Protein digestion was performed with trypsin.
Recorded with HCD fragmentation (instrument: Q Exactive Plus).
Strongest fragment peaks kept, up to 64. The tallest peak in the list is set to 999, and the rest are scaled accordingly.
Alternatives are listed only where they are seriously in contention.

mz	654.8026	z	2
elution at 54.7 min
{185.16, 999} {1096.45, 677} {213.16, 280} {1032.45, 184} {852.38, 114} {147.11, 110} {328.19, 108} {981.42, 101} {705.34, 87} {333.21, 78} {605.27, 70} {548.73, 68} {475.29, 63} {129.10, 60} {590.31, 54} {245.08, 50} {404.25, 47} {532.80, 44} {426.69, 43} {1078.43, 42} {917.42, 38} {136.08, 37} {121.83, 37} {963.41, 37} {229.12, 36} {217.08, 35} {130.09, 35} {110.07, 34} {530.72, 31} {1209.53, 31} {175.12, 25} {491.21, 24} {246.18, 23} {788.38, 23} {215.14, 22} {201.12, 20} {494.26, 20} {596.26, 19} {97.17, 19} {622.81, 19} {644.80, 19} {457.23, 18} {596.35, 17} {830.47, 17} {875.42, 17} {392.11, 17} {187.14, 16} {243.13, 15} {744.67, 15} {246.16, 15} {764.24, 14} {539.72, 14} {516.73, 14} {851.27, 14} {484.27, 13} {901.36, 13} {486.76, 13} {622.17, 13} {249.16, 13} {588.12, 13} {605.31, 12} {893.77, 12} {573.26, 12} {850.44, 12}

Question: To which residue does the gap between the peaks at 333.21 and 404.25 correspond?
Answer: Observed 71.04, residue mass 71.04, matched to alanine (A).

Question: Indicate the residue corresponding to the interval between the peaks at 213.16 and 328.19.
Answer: The residue matching the gap of 115.03 is aspartate (D), residue mass 115.03.

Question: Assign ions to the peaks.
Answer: y1 +K 147.11; y2 +V 246.18; y3 +S 333.21; y4 +A 404.25; y5 +A 475.29; y6 +D 590.31; y7 +D 705.34; y8 +M(+15.99) 852.38; y8++ 426.69; y9 +E 981.42; y9++ 491.21; y10 +D 1096.45; y10++ 548.73; y11 +I 1209.53; y11++ 605.27; b2 +VI 213.16; b3 +D 328.19; b4 +E 457.23; y1-H2O 129.10; y1-NH3 130.09; y8-CH4SO 788.38; y9-CH4SO 917.42; y9-H2O 963.41; y10-CH4SO 1032.45; y10-H2O 1078.43; y10-CH4SO++ 516.73; y10-H2O++ 539.72; y11-H2O++ 596.26; a2 185.16; precursor-CH4SO++ 622.81; internal ID-CO 201.12; internal DE-CO 217.08; internal ID 229.12; internal DE 245.08; internal DEM(+15.99) 392.11

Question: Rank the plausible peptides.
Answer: VIDEM(+15.99)DDAASVK [99%]

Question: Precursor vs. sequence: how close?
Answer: The error is -0.6 ppm relative to the theoretical m/z of 654.8030.

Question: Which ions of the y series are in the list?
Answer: y1, y2, y3, y4, y5, y6, y7, y8, y9, y10 and y11.

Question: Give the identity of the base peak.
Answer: m/z 185.16 corresponds to a2, i.e. the first 2 residues (VI), charge 1+, minus CO.

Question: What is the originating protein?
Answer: Restin homolog (CLIP-190, Q9VJE5), residues 1480 to 1491.